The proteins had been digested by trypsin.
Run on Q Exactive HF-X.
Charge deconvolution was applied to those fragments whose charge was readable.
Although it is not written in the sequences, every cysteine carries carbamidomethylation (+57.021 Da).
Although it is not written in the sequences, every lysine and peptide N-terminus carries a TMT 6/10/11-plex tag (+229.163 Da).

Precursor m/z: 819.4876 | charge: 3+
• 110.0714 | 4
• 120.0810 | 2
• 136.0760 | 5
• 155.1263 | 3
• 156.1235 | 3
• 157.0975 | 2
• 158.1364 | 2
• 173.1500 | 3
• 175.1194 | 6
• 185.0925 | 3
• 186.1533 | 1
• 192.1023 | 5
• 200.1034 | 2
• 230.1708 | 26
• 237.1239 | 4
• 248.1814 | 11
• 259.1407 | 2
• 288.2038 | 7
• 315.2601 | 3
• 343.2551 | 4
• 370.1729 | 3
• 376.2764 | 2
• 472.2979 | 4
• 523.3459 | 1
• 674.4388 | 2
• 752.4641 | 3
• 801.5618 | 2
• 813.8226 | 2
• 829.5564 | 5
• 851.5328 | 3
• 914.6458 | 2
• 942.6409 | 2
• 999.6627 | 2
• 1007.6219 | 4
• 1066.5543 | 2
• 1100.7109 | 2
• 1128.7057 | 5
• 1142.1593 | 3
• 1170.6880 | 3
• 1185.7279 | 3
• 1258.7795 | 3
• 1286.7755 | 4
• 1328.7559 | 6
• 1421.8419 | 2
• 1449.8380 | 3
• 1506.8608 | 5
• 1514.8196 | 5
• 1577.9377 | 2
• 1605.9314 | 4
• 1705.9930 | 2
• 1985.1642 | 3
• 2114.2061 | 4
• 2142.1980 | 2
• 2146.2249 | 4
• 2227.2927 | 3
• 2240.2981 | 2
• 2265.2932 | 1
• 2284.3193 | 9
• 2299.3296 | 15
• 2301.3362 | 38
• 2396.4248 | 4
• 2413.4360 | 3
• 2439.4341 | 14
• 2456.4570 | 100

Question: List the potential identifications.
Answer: IEKIGEGTYGVVYKGR 0.99

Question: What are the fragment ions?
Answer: 175.1194 = y1, 752.4641 = y4, 851.5328 = y5, 1007.6219 = y7, 1170.6880 = y8, 1328.7559 = y10, 1514.8196 = y12, 1985.1642 = y14, 2114.2061 = y15, 343.2551 = b1, 472.2979 = b2, 829.5564 = b3, 942.6409 = b4, 999.6627 = b5, 1128.7057 = b6, 1185.7279 = b7, 1286.7755 = b8, 1449.8380 = b9, 1506.8608 = b10, 1605.9314 = b11, 315.2601 = a1, 801.5618 = a3, 914.6458 = a4, 1100.7109 = a6, 1258.7795 = a8, 1421.8419 = a9, 1577.9377 = a11, 2456.4570 = p, 136.0760 = Imm-Y, 230.1708 = tag ion

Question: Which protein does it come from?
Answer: Cyclin-dependent kinase 1 (CDK1, P06493), residues 7 to 22.

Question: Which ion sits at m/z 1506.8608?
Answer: For m/z 1506.8608, the assignment is b10: the first 10 residues (IEKIGEGTYG), charge 1+.

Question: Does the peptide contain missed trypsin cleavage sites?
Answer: 2 missed: after K3 and K14.

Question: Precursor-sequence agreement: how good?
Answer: Taking 819.4875 as the calculated m/z, the error equals +0.1 ppm.